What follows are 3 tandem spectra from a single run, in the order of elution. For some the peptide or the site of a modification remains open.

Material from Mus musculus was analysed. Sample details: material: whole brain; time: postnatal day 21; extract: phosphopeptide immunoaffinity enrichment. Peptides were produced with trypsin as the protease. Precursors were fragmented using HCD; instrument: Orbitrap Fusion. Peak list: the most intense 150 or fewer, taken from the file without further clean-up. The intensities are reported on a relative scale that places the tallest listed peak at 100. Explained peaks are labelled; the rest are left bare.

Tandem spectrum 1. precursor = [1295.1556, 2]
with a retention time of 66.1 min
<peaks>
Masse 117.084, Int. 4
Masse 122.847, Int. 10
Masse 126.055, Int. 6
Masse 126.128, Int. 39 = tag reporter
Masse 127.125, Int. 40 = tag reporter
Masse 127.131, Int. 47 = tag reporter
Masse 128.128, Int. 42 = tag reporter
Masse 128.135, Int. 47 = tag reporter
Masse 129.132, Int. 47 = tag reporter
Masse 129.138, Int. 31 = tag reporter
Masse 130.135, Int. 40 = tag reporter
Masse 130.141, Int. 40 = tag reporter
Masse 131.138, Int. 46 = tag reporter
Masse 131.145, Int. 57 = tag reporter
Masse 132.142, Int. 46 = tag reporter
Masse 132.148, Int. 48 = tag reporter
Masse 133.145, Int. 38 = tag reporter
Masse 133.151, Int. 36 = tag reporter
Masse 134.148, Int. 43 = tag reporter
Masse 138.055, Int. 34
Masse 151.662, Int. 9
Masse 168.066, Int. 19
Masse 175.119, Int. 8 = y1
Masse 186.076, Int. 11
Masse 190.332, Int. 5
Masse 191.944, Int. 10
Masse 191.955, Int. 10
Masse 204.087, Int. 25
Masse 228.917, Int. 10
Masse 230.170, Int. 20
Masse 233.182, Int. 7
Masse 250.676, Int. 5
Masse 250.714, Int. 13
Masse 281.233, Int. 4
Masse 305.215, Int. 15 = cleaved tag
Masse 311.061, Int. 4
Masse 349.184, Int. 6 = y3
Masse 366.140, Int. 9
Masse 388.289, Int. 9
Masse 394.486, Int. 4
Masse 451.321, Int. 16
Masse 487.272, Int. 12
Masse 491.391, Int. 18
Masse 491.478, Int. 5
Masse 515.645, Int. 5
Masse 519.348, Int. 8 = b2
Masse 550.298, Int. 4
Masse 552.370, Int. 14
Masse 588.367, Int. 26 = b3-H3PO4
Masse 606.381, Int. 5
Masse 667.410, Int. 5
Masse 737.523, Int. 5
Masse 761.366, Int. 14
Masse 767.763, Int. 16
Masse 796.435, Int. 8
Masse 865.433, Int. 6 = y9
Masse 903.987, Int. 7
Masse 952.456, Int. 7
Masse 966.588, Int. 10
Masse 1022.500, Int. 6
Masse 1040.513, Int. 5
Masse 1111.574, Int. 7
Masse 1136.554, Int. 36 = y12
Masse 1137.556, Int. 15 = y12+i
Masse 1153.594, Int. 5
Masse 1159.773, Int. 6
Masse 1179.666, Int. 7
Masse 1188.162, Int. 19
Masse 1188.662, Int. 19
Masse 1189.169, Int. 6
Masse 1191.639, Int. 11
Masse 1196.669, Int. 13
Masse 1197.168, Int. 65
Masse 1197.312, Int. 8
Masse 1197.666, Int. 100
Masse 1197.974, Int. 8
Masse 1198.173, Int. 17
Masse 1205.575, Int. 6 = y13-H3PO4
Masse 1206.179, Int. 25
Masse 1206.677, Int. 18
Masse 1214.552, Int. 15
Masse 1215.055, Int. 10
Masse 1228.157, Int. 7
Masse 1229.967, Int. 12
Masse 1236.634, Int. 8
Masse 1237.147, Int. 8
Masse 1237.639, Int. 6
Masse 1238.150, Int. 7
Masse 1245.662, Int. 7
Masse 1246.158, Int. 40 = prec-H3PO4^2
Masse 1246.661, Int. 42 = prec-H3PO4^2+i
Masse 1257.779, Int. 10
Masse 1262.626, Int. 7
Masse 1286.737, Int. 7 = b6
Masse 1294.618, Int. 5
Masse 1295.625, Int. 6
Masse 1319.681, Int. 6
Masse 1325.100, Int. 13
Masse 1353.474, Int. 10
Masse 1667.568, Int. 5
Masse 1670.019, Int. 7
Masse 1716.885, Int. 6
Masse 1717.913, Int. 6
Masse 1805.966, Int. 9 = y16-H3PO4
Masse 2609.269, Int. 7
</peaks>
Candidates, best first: {"[+304.2071]-TLS[+79.9663]PAK[+304.2071]S[+79.9663]PSSSTGSIASSR": "90%"}
Error: +8.5 ppm
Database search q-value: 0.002
Protein match: Disintegrin and metalloproteinase domain-containing protein 22 (Adam22, Q9R1V6)
Species: Mus musculus
Neutral mass: 2588.297 Da

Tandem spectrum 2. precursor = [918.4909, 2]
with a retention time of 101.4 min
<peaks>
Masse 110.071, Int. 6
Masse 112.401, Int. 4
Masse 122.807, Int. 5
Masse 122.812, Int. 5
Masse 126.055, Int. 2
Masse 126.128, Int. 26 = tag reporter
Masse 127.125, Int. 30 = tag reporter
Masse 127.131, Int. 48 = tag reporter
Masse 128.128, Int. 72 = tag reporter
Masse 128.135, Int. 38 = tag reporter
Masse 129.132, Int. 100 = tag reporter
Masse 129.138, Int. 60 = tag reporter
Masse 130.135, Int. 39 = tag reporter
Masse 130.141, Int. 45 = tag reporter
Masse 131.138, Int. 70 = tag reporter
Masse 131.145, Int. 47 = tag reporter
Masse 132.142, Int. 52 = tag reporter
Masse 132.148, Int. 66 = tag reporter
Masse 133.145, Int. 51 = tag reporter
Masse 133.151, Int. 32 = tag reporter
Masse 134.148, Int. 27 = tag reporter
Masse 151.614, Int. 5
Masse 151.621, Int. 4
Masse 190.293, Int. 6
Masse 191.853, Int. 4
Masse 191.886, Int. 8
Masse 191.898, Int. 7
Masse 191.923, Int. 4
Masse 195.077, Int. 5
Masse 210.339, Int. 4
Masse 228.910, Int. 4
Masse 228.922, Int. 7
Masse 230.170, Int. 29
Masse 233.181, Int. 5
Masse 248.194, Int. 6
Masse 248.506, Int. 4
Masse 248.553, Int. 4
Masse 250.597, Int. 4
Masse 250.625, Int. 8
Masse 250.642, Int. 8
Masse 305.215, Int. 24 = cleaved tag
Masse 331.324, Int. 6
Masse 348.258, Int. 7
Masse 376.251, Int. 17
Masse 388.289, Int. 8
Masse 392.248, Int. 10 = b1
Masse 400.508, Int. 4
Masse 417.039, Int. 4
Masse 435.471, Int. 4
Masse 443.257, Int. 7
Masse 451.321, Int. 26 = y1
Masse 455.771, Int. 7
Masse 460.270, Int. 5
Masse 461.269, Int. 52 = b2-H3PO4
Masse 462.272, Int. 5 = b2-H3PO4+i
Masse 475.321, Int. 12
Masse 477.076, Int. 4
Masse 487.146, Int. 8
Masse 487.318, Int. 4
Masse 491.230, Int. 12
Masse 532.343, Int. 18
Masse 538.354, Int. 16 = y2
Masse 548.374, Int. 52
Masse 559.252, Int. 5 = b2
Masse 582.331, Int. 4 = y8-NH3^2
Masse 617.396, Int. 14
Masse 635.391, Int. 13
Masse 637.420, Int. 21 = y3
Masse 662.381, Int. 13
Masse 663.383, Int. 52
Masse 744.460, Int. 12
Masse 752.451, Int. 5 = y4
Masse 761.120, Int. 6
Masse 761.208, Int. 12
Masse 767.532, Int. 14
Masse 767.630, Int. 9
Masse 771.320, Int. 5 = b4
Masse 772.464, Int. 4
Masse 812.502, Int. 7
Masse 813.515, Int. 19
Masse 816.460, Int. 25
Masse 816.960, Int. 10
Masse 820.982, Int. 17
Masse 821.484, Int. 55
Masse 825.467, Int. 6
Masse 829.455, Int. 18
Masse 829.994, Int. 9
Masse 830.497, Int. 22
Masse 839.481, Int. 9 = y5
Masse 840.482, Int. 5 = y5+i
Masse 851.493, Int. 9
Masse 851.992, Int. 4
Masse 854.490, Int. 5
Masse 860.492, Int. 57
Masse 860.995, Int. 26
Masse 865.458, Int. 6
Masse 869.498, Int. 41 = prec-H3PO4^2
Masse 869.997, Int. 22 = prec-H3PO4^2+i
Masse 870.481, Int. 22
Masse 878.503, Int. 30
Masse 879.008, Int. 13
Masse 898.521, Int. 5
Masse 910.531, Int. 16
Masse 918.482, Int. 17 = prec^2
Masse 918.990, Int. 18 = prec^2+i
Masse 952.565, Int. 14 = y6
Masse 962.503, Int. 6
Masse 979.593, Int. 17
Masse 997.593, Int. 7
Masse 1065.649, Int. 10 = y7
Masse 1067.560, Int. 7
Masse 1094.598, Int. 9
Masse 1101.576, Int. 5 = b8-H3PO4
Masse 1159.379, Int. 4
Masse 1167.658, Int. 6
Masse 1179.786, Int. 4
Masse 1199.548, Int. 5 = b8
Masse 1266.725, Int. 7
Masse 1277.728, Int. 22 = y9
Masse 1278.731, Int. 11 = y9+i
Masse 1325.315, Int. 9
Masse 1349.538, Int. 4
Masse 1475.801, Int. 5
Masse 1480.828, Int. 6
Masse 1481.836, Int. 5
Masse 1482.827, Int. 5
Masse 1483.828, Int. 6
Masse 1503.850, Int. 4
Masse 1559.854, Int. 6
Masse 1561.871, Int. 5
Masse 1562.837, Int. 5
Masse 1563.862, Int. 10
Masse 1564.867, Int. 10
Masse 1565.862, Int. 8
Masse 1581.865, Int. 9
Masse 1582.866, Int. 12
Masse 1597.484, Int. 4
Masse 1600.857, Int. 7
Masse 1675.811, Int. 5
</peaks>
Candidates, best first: {"[+304.2071]-SS[+79.9663]PDILSDVSK[+304.2071]": "99%"}
Error: +5.3 ppm
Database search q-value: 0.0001
Protein match: FERM domain-containing protein 7 (Frmd7, A2AD83)
Species: Mus musculus
Neutral mass: 1834.967 Da

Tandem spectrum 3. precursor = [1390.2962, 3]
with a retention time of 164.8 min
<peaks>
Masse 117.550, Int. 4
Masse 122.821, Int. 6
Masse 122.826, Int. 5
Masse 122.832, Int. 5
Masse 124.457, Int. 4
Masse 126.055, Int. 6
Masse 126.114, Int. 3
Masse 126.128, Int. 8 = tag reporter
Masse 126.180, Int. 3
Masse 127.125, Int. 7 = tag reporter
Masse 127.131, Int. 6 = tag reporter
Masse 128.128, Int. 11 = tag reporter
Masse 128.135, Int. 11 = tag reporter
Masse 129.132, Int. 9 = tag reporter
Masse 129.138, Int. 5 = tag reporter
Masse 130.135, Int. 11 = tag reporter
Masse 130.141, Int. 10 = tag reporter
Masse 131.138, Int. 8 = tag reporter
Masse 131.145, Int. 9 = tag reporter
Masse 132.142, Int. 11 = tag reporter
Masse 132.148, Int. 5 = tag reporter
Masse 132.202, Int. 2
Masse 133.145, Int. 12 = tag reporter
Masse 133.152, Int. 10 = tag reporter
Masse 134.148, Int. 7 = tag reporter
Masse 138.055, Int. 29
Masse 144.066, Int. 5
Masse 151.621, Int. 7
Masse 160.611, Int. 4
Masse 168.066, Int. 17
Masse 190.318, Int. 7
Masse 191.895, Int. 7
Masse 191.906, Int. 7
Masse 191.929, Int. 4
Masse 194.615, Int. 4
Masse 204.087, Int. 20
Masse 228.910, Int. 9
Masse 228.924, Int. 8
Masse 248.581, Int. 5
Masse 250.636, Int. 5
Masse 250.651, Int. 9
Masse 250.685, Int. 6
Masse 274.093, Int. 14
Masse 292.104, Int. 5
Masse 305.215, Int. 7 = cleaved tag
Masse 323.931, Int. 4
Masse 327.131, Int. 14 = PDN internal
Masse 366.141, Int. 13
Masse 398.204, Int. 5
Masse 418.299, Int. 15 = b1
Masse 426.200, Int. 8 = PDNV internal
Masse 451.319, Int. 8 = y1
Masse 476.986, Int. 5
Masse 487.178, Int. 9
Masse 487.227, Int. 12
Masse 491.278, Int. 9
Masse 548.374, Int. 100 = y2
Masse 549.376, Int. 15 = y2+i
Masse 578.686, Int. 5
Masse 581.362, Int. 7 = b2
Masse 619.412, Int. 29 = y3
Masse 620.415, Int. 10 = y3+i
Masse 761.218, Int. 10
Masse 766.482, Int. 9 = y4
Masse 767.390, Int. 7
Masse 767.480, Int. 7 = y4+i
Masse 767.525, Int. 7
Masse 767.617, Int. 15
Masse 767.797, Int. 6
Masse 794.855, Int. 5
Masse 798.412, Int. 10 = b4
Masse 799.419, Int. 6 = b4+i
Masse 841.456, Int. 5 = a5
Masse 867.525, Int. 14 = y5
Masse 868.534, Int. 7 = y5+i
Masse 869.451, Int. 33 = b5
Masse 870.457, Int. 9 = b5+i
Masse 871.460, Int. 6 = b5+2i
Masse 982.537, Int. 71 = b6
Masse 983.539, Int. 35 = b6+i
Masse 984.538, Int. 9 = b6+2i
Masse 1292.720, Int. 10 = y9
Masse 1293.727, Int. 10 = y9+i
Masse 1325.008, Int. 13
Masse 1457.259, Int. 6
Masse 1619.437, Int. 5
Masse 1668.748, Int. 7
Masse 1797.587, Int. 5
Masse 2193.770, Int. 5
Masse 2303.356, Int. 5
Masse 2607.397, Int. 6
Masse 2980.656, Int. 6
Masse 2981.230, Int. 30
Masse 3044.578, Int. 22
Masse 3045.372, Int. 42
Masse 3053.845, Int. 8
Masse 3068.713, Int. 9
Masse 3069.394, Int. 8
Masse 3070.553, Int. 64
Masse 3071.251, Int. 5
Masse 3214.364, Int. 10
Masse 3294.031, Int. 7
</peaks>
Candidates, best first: {"[+304.2071]-IYGC[+57.0215]ALPPGGS[+79.9663]EES[+79.9663]EDEDDDYLPDNVTFAPK[+304.2071]": "55%", "[+304.2071]-IYGC[+57.0215]ALPPGGS[+79.9663]EESEDEDDDY[+79.9663]LPDNVTFAPK[+304.2071]": "15%", "[+304.2071]-IYGC[+57.0215]ALPPGGSEES[+79.9663]EDEDDDY[+79.9663]LPDNVTFAPK[+304.2071]": "15%"}
Protein match: G patch domain-containing protein 1 (Gpatch1, Q9DBM1)
Species: Mus musculus
Neutral mass: 4167.867 Da